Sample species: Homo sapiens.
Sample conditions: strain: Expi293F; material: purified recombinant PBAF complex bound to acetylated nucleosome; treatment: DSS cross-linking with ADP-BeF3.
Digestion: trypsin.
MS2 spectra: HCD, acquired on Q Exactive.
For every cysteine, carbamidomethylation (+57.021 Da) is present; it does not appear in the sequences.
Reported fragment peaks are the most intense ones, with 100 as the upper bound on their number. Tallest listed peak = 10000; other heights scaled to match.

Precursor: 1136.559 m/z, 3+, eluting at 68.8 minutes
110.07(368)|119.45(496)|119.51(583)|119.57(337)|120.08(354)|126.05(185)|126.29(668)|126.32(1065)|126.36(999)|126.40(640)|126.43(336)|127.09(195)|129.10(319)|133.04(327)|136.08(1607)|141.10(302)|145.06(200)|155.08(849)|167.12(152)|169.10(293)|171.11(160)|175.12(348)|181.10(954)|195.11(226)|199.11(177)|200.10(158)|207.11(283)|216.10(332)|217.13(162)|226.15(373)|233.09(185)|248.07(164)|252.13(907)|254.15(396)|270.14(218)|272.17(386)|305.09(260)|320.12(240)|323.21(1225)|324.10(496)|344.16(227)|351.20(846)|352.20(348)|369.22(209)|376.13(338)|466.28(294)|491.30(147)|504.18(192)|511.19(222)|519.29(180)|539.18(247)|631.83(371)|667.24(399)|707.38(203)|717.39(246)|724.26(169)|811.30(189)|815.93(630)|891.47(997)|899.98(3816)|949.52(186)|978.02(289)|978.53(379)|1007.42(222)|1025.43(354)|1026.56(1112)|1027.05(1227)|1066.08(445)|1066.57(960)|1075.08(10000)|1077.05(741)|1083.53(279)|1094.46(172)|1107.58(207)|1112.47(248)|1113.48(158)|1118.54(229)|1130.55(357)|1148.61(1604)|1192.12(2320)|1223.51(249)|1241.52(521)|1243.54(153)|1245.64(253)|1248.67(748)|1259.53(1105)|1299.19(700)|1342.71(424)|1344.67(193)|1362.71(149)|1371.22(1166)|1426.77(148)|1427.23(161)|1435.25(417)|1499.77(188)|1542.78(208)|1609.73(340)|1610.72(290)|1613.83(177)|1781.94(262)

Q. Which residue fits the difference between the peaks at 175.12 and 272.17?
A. Peak-to-peak difference 97.05; matches proline (P), residue mass 97.05.

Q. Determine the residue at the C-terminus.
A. R, that is, arginine.

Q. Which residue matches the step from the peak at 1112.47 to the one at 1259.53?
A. The gap is 147.06, which matches phenylalanine (F), residue mass 147.07.

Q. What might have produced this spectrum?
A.
* YCSGAQGSTLSFPPGVPAPTAVSQRPSPSGPPPR, probability 0.99

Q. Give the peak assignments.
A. 120.08 = F immonium, 127.09 = int PG-CO, 133.04 = C(cam) immonium, 136.08 = Y immonium, 141.10 = int PA-CO, 145.06 = int SG, 155.08 = int PG, 167.12 = int PP-CO, 169.10 = int PA, 171.11 = int AV, 175.12 = y1+, 181.10 = int PT-H2O, 195.11 = int PP, 199.11 = int PT, 200.10 = int AQ, 216.10 = int SQ, 248.07 = int CS, 252.13 = int PPG, 254.15 = int PGV, 270.14 = int APT, 272.17 = y2+, 305.09 = int CSG, 324.10 = b2+, 344.16 = int SGAQ, 351.20 = int PPGV, 352.20 = y3-NH3+, 369.22 = y3+, 376.13 = int CSGA, 466.28 = y4+, 519.29 = int PPGVPA, 631.83 = y12++, 667.24 = b6+, 707.38 = y7+, 724.26 = b7+, 811.30 = b8+, 815.93 = y16++, 891.47 = y9+, 899.98 = y18++, 949.52 = y19++, 978.02 = y20++, 978.53 = y20++ 13C, 1007.42 = b10-H2O+, 1025.43 = b10+, 1026.56 = y21++, 1066.57 = y22-NH3++, 1075.08 = y22++, 1094.46 = b11-H2O+, 1112.47 = b11+, 1130.55 = precursor-H2O+++, 1148.61 = y23++, 1192.12 = y24++, 1241.52 = b12-H2O+, 1245.64 = y12-NH3+, 1248.67 = y25++, 1259.53 = b12+, 1299.19 = y26++, 1342.71 = y27++, 1362.71 = y28-NH3++, 1371.22 = y28++, 1435.25 = y29++, 1542.78 = y32++, 1609.73 = b16+, 1613.83 = y16-NH3+, 1781.94 = y18-NH3+

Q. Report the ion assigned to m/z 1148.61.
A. The signal at m/z 1148.61 is annotated y23++: the last 23 residues (FPPGVPAPTAVSQRPSPSGPPPR), charge 2+.

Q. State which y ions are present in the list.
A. y1, y2, y3, y4, y7, y9, y12, y16, y18, y19, y20, y21, y22, y23, y24, y25, y26, y27, y28, y29 and y32.

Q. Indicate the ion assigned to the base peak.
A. m/z 1075.08 is identified as y22++, representing the last 22 residues (PPGVPAPTAVSQRPSPSGPPPR), charge 2+.